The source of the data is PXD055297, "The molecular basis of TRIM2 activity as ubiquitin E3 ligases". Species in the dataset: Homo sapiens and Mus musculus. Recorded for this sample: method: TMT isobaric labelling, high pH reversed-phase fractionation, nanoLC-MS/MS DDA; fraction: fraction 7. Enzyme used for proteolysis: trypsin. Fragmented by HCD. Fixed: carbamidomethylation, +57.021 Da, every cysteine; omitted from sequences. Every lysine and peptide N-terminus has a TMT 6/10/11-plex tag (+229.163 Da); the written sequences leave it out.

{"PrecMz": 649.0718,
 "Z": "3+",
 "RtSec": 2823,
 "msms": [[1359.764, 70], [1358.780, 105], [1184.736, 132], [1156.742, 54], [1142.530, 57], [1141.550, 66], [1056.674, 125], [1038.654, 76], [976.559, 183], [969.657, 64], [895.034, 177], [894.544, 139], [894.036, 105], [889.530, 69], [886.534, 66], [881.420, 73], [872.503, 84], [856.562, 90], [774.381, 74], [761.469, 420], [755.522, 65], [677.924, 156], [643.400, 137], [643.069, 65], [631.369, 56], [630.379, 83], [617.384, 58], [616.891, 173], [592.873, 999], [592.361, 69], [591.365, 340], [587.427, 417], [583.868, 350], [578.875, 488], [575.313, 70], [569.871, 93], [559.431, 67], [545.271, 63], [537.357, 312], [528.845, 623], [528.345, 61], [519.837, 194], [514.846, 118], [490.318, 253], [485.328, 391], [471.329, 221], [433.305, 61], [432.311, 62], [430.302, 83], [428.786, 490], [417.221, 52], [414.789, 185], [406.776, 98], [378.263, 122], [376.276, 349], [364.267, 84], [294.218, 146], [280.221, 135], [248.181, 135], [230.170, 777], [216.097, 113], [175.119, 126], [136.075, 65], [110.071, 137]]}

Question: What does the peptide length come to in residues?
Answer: A total of 12 residues.

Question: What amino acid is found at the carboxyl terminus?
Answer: Lysine [K].

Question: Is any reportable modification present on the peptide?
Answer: The answer is no.

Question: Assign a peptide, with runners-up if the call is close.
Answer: KPATLSQIGTNK
ID confidence: firm, 99%

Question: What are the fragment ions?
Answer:
* 216.097 = internal SQ
* 230.170 = cleaved tag
* 294.218 = b1 2+
* 376.276 = y1
* 378.263 = b3 2+
* 428.786 = b4 2+
* 485.328 = b5 2+
* 490.318 = y2
* 519.837 = b6-H2O 2+
* 528.845 = b6 2+
* 559.431 = a1
* 583.868 = b7-H2O 2+
* 587.427 = b1
* 591.365 = y3
* 592.873 = b7 2+
* 630.379 = y4-H2O
* 631.369 = y10 2+
* 643.069 = precursor-H2O 3+
* 643.400 = precursor-NH3 3+
* 677.924 = b9 2+
* 755.522 = b3
* 761.469 = y5
* 856.562 = b4
* 872.503 = y6-NH3
* 889.530 = y6
* 969.657 = b5
* 976.559 = y7
* 1056.674 = b6
* 1156.742 = a7
* 1184.736 = b7
* 1358.780 = y11

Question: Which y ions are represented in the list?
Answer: y1, y2, y3, y5, y6, y7, y10 and y11.

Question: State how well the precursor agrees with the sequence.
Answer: Compared with the calculated m/z (649.0732), the error amounts to -2.1 ppm.

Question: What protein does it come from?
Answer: Lysophosphatidic acid receptor 4 (LPAR4, Q99677, Homo sapiens), residues 233 to 244 (shared; other genes: 1).

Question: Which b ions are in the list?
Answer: b1, b3, b4, b5, b6, b7 and b9.